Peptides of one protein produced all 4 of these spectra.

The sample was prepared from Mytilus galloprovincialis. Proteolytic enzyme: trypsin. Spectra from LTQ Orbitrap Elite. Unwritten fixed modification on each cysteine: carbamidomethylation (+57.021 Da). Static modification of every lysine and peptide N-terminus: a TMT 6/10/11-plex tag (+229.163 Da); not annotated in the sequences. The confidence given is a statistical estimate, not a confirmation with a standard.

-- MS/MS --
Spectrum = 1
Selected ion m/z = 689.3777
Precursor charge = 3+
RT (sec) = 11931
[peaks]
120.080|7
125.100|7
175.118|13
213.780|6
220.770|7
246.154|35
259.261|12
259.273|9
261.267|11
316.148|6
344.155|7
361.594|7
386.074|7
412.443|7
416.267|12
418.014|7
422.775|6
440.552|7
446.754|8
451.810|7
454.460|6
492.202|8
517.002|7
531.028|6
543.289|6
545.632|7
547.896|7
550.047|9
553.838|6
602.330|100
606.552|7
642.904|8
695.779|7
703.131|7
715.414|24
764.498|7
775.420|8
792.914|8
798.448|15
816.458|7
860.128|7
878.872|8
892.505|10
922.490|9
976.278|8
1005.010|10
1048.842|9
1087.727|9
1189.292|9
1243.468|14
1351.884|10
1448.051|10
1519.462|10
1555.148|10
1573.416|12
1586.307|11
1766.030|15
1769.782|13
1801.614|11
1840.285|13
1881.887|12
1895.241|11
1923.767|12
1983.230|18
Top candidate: SVADITQSLFTLTVDAR
Confidence in the match: secure, 99%
Fragment annotation: b4 at 602.330 | y2 at 246.154 | b5 at 715.414 | b6-H2O at 798.448 | y1 at 175.118 | b2 at 416.267 | y8 at 922.490 | y7 at 775.420 | imm. F at 120.080 | b6 at 816.458 | y3-NH3 at 344.155 | TVD internal at 316.148 | y5-H2O at 543.289

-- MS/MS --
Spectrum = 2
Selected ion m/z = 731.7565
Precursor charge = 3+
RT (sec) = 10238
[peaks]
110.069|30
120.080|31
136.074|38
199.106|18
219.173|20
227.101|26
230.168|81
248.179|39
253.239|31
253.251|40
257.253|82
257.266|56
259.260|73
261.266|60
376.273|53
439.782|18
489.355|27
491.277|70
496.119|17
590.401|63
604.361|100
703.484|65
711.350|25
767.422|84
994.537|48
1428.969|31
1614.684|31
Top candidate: NFLYINPENGVITLK
Confidence in the match: secure, 99%
Fragment annotation: b3 at 604.361 | b4 at 767.422 | cleaved tag at 230.168 | b2 at 491.277 | y4 at 703.484 | y3 at 590.401 | y1 at 376.273 | b6 at 994.537 | imm. Y at 136.074 | imm. F at 120.080 | y2 at 489.355 | PE internal at 227.101 | PE-CO internal at 199.106

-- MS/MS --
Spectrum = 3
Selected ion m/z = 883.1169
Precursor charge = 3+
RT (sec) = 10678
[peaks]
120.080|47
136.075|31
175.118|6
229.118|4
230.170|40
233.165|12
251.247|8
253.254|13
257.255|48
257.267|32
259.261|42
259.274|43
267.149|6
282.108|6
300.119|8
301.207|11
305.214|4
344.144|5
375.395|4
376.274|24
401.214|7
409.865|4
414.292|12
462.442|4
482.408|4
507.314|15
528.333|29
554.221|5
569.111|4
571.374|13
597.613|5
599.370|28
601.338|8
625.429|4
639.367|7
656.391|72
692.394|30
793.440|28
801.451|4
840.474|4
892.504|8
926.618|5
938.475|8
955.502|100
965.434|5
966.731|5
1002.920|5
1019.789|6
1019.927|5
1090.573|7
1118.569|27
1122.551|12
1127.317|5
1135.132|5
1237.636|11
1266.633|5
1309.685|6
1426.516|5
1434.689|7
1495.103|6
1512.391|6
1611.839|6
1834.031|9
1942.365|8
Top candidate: ALNAGPSDYFFIDDVTGQMK
Confidence in the match: secure, 99%
Fragment annotation: b8 at 955.502 | b5 at 656.391 | imm. F at 120.080 | cleaved tag at 230.170 | imm. Y at 136.075 | y4 at 692.394 | b3 at 528.333 | y5 at 793.440 | b4 at 599.370 | b9 at 1118.569 | y1 at 376.274 | y2 at 507.314 | a4 at 571.374 | b2 at 414.292 | b1 at 301.207 | b8-NH3 at 938.475 | PSD internal at 300.119 | y6 at 892.504 | a9 at 1090.573 | b5-NH3 at 639.367 | PSD-H2O internal at 282.108 | IDD internal at 344.144 | b7 at 840.474 | ID internal at 229.118

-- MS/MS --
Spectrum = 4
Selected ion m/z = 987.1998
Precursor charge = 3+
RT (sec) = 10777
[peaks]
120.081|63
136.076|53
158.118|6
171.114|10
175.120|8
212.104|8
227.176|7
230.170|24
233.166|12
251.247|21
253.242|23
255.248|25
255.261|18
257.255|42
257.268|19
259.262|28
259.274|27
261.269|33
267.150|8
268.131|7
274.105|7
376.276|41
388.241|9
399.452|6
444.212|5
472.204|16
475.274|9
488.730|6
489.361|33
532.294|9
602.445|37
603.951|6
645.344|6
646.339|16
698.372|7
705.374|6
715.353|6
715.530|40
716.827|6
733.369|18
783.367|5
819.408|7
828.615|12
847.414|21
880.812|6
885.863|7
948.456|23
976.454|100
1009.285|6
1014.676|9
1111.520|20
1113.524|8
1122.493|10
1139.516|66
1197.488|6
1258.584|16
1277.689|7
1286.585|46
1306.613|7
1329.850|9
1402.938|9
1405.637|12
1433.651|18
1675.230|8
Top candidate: TGSGNSNEYFFINPTSGEIILIK
Confidence in the match: secure, 99%
Fragment annotation: b8 at 976.454 | b9 at 1139.516 | imm. F at 120.081 | imm. Y at 136.076 | b10 at 1286.585 | y1 at 376.276 | y4 at 715.530 | y3 at 602.445 | y2 at 489.361 | cleaved tag at 230.170 | a8 at 948.456 | b7 at 847.414 | a9 at 1111.520 | b6 at 733.369 | b11 at 1433.651 | PTSGE internal at 472.204 | b5 at 646.339 | a10 at 1258.584 | y5 at 828.615 | b9-NH3 at 1122.493 | b4 at 532.294 | b3 at 475.274 | b2 at 388.241 | y7 at 1014.676 | NP internal at 212.104 | II internal at 227.176 | y21-H2O++ at 1277.689 | SGE internal at 274.105 | a6 at 705.374 | b6-H2O at 715.353

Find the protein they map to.
Protocadherin Fat 4 (MGAL_10B050667, A0A8B6C553).